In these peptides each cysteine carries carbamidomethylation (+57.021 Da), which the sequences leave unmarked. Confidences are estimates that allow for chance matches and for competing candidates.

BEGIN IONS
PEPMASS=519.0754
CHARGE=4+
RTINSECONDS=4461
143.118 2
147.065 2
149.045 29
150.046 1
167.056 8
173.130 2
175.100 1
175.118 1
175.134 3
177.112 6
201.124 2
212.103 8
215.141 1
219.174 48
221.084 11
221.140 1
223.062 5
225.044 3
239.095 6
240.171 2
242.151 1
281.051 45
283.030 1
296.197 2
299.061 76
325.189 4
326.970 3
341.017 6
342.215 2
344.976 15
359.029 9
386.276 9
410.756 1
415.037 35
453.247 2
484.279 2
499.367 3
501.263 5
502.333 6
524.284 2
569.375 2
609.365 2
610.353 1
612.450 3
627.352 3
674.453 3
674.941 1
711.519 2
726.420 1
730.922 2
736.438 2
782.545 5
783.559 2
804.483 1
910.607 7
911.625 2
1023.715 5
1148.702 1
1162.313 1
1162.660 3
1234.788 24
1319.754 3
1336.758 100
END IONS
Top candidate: VTIAQGGVLPNIQAVLLPK[+14.0157]K
ID confidence: outside chance, 35%
Not ruled out: VTIAQGGVLPNIQAVLLPKK[+14.0157] [outside chance, 5%]; none of these [uncertain, 60%]
Too few site-determining ions to place the modification firmly.
Peak labels, taking the likeliest candidate: [(173.13, "a2"), (201.12, "b2"), (296.20, "b3-H2O"), (386.28, "y3"), (499.37, "y4"), (569.38, "y10++"), (612.45, "y5"), (627.35, "b7"), (674.45, "y12++"), (711.52, "y6"), (726.42, "b8"), (782.55, "y7"), (910.61, "y8"), (1023.72, "y9"), (1234.79, "y11")]

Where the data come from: Sample species: Homo sapiens. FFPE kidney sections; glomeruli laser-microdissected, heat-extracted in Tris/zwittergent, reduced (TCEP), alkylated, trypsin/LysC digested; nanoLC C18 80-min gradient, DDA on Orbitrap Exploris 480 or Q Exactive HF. Sample conditions: material: laser-microdissected glomeruli (FFPE kidney biopsy); clinical group: C3 glomerulonephritis. Proteolysis: trypsin.